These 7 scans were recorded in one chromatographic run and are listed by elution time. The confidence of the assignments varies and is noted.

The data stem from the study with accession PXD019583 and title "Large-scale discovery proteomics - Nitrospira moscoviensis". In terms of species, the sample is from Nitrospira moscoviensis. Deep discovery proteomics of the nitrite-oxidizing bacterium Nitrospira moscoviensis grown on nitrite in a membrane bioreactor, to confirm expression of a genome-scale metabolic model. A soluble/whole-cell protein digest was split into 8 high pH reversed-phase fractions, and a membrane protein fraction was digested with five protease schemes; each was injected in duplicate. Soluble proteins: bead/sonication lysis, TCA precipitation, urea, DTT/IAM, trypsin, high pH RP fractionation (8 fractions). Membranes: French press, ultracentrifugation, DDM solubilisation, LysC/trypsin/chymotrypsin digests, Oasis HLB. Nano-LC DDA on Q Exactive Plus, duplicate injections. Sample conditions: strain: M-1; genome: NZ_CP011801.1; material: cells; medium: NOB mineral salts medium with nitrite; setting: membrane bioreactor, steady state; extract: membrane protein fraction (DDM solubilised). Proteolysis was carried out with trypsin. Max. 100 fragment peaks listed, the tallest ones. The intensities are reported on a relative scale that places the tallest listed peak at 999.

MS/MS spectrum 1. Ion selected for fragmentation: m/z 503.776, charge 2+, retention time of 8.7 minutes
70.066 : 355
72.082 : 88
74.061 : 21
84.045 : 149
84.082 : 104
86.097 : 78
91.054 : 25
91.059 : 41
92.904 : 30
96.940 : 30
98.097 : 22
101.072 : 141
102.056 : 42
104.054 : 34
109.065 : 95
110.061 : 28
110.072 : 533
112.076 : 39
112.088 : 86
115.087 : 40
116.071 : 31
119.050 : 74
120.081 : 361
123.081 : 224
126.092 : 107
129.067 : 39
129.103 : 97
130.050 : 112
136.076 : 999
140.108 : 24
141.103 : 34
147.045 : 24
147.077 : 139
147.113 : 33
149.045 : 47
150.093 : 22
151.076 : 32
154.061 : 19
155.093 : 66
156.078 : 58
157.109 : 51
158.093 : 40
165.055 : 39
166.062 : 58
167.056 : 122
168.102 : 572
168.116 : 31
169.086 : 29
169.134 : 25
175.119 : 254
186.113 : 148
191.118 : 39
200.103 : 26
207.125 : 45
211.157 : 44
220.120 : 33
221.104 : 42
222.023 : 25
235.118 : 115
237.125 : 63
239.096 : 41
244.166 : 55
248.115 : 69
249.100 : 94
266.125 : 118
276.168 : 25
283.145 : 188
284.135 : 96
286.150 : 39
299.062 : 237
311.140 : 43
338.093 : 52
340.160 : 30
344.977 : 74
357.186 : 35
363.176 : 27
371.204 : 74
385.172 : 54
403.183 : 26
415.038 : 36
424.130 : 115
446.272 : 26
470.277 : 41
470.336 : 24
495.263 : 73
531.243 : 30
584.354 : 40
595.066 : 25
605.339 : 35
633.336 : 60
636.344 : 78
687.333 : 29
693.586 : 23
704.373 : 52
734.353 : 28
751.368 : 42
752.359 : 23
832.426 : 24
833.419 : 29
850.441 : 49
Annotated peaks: 175.12 is y_1 +R, 636.34 is y_5, 751.37 is y_6 +D, 850.44 is y_7 +V, 371.20 is b_3 +RVD, 470.28 is b_4 +V, 633.34 is b_5 +Y, 704.37 is b_6 +A, 832.43 is b_7 +Q, 157.11 is y_1-H2O, 158.09 is y_1-NH3, 286.15 is y_2-NH3, 357.19 is y_3-NH3, 734.35 is y_6-NH3, 833.42 is y_7-NH3, 605.34 is a_5, 495.26 is prec-NH3(2+), 72.08 is immonium V, 84.05 is immonium Q-NH3, 101.07 is immonium Q, 112.09 is immonium R-NH3, 136.08 is immonium Y
Proposed peptide: RVDVYAQR
Certainty: 0.95
Measured neutral mass: 1005.537 Da

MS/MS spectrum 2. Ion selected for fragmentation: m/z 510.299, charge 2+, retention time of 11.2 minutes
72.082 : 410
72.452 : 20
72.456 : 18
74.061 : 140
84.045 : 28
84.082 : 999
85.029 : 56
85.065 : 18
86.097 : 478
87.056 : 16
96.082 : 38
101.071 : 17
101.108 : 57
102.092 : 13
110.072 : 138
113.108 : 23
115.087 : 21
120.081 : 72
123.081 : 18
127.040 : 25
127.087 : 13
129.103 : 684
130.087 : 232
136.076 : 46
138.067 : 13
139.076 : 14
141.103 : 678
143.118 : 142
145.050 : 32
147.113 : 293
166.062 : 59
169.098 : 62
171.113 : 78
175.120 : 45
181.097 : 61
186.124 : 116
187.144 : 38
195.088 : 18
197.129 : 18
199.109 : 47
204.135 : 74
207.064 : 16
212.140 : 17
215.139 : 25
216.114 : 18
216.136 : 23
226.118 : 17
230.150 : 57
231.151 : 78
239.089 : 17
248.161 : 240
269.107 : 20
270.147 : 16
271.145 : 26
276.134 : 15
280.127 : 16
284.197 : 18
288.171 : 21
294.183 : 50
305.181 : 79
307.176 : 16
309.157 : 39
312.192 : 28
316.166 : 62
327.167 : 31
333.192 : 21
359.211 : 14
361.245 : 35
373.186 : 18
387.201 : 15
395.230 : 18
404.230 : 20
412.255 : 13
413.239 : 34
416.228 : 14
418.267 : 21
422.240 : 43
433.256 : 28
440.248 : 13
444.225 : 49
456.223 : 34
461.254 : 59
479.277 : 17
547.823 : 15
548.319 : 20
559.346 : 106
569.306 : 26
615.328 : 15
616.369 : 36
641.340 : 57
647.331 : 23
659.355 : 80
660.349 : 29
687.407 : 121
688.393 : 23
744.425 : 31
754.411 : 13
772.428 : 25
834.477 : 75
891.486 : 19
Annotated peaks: 147.11 is y_1 +K, 248.16 is y_2 +T, 361.25 is y_3 +I, 559.35 is y_5 +PT, 687.41 is y_7 +GA, 834.48 is y_8 +F, 333.19 is b_2 +K[+57.0215]F, 461.25 is b_4 +GA, 659.36 is b_6 +PT, 772.43 is b_7 +I, 129.10 is y_1-H2O, 130.09 is y_1-NH3, 230.15 is y_2-H2O, 307.18 is y_6-NH3(2+), 316.17 is b_2-NH3, 373.19 is b_3-NH3, 444.23 is b_4-NH3, 271.15 is b_5-NH3(2+), 641.34 is b_6-H2O, 433.26 is a_4, 226.12 is internal GAP, 270.15 is internal APT, 276.13 is internal FGA, 294.18 is internal PTI-H2O, 312.19 is internal PTI, 327.17 is internal GAPT, 413.24 is internal PTIT, 74.06 is immonium T, 84.08 is immonium K-NH3, 86.10 is immonium L/I, 101.11 is immonium K, 120.08 is immonium F
Proposed peptide: K[+57.0215]FGAPTITK
Certainty: 0.60
Next best: [+57.0215]-KFGAPTITK [0.10]; something unlisted [0.30]
Measured neutral mass: 1018.583 Da

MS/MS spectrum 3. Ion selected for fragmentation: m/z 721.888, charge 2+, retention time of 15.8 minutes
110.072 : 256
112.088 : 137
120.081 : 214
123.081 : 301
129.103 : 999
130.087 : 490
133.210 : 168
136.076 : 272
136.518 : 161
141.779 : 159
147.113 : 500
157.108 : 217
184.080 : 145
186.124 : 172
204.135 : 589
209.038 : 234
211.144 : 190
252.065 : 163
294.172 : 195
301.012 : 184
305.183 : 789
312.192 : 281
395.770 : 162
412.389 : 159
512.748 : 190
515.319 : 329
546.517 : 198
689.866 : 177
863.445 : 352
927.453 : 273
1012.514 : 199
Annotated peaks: 147.11 is y_1 +K, 204.14 is y_2 +G, 305.18 is y_3 +T, 515.32 is y_5 +PL, 294.17 is b_2 +RH, 927.45 is b_7, 129.10 is y_1-H2O, 130.09 is y_1-NH3, 186.12 is y_2-H2O, 211.14 is internal PI, 312.19 is internal PLT, 110.07 is immonium H, 112.09 is immonium R-NH3, 120.08 is immonium F
Proposed peptide: RHPIM[+15.9949]FEPLTGK as its M+1 isotope
Certainty: 0.99
Measured neutral mass: 1441.761 Da (M+1 peak)

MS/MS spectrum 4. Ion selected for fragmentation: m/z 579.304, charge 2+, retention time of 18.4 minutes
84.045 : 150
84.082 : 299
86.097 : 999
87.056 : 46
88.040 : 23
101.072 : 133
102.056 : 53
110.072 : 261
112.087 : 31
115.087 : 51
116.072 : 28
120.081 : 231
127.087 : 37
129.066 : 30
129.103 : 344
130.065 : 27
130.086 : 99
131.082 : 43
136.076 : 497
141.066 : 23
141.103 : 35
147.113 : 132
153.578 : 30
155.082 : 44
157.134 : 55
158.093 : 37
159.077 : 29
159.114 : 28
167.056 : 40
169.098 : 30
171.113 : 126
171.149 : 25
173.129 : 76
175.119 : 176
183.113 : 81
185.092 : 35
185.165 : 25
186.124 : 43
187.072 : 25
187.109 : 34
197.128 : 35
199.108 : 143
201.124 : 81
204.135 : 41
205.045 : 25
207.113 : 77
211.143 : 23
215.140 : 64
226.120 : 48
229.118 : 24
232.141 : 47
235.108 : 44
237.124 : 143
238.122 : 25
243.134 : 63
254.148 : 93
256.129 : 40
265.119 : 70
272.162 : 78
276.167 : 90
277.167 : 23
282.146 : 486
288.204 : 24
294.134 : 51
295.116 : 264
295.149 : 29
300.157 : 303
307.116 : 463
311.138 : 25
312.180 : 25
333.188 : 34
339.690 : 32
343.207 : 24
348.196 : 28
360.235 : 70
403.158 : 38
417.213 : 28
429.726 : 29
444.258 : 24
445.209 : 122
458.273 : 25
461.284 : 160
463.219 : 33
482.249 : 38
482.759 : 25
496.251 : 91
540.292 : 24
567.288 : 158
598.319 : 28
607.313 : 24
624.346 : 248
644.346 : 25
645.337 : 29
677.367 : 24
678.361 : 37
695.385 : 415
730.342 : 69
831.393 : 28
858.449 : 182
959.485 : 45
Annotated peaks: 147.11 is y_1 +K, 360.24 is y_3 +GR, 461.28 is y_4 +T, 624.35 is y_5 +Y, 695.39 is y_6 +A, 348.20 is y_6(2+), 858.45 is y_7 +Y, 429.73 is y_7(2+), 199.11 is b_2 +[+27.9949]-GL, 300.16 is b_3 +T, 463.22 is b_4 +Y, 129.10 is y_1-H2O, 130.09 is y_1-NH3, 343.21 is y_3-NH3, 444.26 is y_4-NH3, 677.37 is y_6-H2O, 678.36 is y_6-NH3, 282.15 is b_3-H2O, 445.21 is b_4-H2O, 171.11 is a_2, 272.16 is a_3, 131.08 is internal TG-CO, 141.07 is internal TG-H2O, 159.08 is internal TG, 197.13 is internal LT-H2O, 207.11 is internal YA-CO, 215.14 is internal LT, 235.11 is internal YA, 237.12 is internal TY-CO, 265.12 is internal TY, 84.08 is immonium K-NH3, 86.10 is immonium L/I, 112.09 is immonium R-NH3, 136.08 is immonium Y
Proposed peptide: [+27.9949]-GLTYAYTGRK
Certainty: 0.85
Next best: something unlisted [0.15]
Measured neutral mass: 1156.593 Da

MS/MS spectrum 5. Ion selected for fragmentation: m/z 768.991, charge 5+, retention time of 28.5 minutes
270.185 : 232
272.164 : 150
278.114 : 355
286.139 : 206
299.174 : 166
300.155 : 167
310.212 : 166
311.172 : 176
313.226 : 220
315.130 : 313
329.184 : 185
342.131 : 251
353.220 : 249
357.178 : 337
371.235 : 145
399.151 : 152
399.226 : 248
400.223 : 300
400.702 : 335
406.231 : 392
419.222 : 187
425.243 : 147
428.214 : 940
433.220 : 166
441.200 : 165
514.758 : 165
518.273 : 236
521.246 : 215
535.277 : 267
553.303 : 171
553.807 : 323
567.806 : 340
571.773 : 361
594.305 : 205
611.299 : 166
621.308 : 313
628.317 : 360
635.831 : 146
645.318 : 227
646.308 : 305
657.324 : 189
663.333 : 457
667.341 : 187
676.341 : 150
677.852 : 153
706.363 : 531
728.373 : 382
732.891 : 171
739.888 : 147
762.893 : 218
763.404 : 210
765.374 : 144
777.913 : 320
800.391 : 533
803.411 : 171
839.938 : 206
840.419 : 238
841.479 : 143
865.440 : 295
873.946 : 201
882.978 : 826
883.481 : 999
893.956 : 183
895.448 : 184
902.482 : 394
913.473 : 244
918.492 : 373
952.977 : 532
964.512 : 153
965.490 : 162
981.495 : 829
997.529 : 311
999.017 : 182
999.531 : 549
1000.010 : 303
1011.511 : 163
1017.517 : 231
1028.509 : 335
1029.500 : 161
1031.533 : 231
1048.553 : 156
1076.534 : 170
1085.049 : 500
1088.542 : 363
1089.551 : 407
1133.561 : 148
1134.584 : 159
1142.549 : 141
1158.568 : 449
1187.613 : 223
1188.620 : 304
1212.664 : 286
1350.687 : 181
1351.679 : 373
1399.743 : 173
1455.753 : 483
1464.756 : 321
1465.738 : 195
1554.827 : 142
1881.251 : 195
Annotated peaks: 406.23 is y_4, 535.28 is y_5 +E, 663.33 is y_6 +Q, 800.39 is y_7 +H, 400.70 is y_7(2+), 913.47 is y_8 +L, 1076.53 is y_9 +Y, 1133.56 is y_10 +G, 999.02 is y_18(2+), 1085.05 is y_20(2+) +GD, 1158.57 is y_21(2+) +F, 1029.50 is y_27(3+), 270.19 is b_3 +VAV, 371.24 is b_4 +T, 997.53 is b_10, 1134.58 is b_11 +H, 567.81 is b_11(2+), 433.22 is b_12(3+) +Y, 706.36 is b_13(2+) +N, 762.89 is b_14(2+) +I, 645.32 is y_6-H2O, 646.31 is y_6-NH3, 895.45 is y_8-H2O, 353.22 is b_4-H2O, 765.37 is prec-NH3(5+), 272.16 is internal AVT, 329.18 is internal AVTG
Proposed peptide: VAVTGGIRQDHYNIFGDATTYRVTAGYLHQETGTK as its M+1 isotope
Certainty: 0.98
Measured neutral mass: 3839.919 Da (M+1 peak)

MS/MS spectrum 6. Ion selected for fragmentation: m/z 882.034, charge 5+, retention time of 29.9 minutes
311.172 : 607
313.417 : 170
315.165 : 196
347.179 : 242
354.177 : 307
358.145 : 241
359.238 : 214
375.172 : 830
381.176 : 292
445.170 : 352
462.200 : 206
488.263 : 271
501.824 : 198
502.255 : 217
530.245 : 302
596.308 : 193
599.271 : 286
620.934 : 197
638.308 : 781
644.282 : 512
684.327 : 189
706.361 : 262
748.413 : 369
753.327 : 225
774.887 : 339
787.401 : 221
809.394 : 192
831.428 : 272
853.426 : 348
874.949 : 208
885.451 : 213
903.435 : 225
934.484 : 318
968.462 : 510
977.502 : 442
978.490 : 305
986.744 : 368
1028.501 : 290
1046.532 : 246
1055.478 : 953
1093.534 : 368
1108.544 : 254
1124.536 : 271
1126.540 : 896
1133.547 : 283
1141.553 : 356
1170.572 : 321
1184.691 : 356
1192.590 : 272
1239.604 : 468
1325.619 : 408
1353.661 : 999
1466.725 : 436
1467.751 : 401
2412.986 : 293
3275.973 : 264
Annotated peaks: 638.31 is y_4, 753.33 is y_5 +D, 968.46 is y_7 +SK, 1055.48 is y_8 +S, 1126.54 is y_9 +A, 1239.60 is y_10 +L, 1353.66 is y_11 +N, 1466.73 is y_12 +L, 1141.55 is y_18(2+), 375.17 is b_3 +NM[+15.9949]L, 462.20 is b_4 +S, 311.17 is b_3-CH4SO, 358.15 is b_3-NH3, 445.17 is b_4-NH3, 347.18 is a_3, 354.18 is internal PAAN
Proposed peptide: NM[+15.9949]LSPAANFQARPTKN[+0.9840]DHIEVWYTHLNLASSKDNWYR as its M+1 isotope
Certainty: 0.30
Next best: NM[+15.9949]LSPAAN[+0.9840]FQARPTKNDHIEVWYTHLNLASSKDNWYR as its M+1 isotope [0.25]; NM[+15.9949]LSPAANFQARPTKNDHIEVWYTHLNLASSKDNWYR as its M+2 isotope [0.25]; NM[+15.9949]LSPAANFQ[+0.9840]ARPTKNDHIEVWYTHLNLASSKDNWYR as its M+1 isotope [0.05]
Measured neutral mass: 4405.134 Da (M+1 peak)

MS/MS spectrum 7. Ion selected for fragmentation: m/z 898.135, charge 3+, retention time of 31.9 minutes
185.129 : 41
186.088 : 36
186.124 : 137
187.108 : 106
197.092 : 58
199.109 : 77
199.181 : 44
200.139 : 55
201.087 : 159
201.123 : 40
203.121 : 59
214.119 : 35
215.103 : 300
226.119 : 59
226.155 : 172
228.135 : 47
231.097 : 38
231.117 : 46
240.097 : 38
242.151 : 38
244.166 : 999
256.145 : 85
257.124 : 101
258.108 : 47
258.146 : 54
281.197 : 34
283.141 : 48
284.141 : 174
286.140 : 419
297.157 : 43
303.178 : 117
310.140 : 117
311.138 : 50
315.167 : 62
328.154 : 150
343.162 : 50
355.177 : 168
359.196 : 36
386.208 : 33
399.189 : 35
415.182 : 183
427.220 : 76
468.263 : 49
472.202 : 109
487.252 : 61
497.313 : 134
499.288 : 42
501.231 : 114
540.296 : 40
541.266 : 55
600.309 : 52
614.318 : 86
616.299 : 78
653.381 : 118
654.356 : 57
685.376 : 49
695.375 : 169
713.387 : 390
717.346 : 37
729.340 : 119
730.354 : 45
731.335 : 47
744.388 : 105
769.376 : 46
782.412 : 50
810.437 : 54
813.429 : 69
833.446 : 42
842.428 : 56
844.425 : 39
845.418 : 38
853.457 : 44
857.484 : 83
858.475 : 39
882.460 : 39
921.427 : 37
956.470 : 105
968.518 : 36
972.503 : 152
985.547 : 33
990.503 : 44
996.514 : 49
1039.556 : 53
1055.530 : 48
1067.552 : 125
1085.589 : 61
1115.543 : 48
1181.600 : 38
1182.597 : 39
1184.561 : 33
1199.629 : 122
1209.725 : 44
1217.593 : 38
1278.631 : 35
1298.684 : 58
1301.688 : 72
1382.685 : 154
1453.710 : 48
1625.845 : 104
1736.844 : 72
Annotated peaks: 244.17 is y_2 +PK, 359.20 is y_3 +D, 487.25 is y_4 +Q, 616.30 is y_5 +E, 744.39 is y_6 +K, 857.48 is y_7 +I, 972.50 is y_8 +D, 1085.59 is y_9 +I, 1199.63 is y_10 +N, 1298.68 is y_11 +V, 1625.85 is y_14 +PTE, 813.43 is y_14(2+), 990.50 is y_17(2+) +PWA, 215.10 is b_2 +[+27.9949]-SV, 286.14 is b_3 +A, 415.18 is b_4 +E, 472.20 is b_5 +G, 600.31 is b_6 +K, 713.39 is b_7 +L, 810.44 is b_8 +P, 996.51 is b_9 +W, 1067.55 is b_10 +A, 226.16 is y_2-H2O, 1181.60 is y_10-H2O, 1182.60 is y_10-NH3, 197.09 is b_2-H2O, 695.38 is b_7-H2O, 187.11 is a_2, 258.15 is a_3, 968.52 is a_9, 1039.56 is a_10, 186.12 is internal GK, 199.11 is internal PT, 200.14 is internal NI-CO, 201.09 is internal AE, 214.12 is internal VN, 228.14 is internal NI, 231.10 is internal TE, 240.10 is internal EQ-H2O, 256.15 is internal PW-CO, 258.11 is internal EQ, 284.14 is internal PW, 297.16 is internal EGK-H2O, 310.14 is internal PTE-H2O, 315.17 is internal EGK, 328.15 is internal PTE, 343.16 is internal EVN, 355.18 is internal PWA, 399.19 is internal APTE, 427.22 is internal PTEV, 468.26 is internal LPWA, 499.29 is internal IKEQ, 501.23 is internal KEQD, 541.27 is internal PTEVN
Proposed peptide: [+27.9949]-SVAEGKLPWAPTEVNIDIKEQDPK
Certainty: 0.90
Measured neutral mass: 2691.383 Da